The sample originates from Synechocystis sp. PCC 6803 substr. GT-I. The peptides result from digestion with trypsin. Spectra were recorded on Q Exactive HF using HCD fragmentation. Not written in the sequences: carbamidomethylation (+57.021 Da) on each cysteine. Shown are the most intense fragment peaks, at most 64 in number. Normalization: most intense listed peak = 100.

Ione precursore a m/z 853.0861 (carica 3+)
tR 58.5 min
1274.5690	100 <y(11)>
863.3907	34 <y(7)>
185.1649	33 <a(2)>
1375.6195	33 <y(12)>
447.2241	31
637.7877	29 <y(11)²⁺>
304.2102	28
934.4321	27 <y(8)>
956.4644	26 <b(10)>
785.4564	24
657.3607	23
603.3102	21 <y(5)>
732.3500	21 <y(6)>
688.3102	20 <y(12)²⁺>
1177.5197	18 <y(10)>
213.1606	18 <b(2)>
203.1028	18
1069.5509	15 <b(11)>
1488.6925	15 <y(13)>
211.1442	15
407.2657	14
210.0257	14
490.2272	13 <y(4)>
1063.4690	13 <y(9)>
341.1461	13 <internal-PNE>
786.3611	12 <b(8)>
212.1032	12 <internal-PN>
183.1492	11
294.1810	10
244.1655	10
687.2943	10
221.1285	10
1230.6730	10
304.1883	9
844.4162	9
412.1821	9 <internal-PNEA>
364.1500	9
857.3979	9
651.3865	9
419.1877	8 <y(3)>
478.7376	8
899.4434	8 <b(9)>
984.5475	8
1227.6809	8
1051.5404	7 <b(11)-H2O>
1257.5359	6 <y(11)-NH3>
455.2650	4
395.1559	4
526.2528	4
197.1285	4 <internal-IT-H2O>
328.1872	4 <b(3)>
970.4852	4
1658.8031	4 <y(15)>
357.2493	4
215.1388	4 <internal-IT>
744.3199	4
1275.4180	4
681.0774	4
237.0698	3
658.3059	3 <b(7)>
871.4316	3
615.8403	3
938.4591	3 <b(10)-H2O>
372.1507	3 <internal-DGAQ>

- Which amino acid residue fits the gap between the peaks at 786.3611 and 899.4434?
  Difference 113.0823, in line with leucine or isoleucine (L/I) (residue mass 113.0841).

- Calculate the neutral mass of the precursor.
  2556.236 Da. Working: subtract the proton mass 1.00728 from the m/z, then multiply by 3.

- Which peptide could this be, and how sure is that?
  VIDSDGAQLGIITPNEAMEIADER
How sure: almost certain, 99%
Also possible: -

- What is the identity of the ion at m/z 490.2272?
  At m/z 490.2272 the ion is y(4), which denotes the last 4 residues (ADER), charge 1+.